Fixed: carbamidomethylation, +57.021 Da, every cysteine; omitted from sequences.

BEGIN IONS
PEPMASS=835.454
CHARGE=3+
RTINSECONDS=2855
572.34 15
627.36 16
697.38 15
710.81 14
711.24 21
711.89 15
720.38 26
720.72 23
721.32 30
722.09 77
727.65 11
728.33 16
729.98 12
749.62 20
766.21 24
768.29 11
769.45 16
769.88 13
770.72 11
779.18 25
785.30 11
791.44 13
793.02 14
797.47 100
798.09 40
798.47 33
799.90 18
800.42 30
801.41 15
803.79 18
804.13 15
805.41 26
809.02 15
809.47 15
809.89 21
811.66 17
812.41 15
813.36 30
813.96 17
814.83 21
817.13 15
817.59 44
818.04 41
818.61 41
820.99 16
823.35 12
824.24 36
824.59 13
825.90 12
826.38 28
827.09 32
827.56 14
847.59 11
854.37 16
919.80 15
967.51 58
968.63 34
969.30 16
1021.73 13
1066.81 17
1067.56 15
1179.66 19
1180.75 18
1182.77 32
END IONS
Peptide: ARVEQLDELQKQVGLPQPQAEK 0.90
Bonds covered: 8 of 21
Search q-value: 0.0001
Peak identities:
m/z 572.34: y5+
m/z 797.47: y7+
m/z 967.51: y9+
m/z 1066.81: y10+
m/z 697.38: b6+
m/z 1182.77: b10+
m/z 769.45: b13++
m/z 798.09: b14++
m/z 1179.66: b21++
m/z 968.63: y9+ iso1

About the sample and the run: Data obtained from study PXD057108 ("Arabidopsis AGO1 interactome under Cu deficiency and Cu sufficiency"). Sample organism: Arabidopsis thaliana. The sample: strain: Col-0; material: seedlings; time: 12 days growth; extract: Strep-Tactin affinity purification of TST-AGO1 complexes. Digestion protease: trypsin. Mass spectrometer: Orbitrap Fusion. Fragmentation method: CID. Fragment m/z values are accurate only to about 0.5.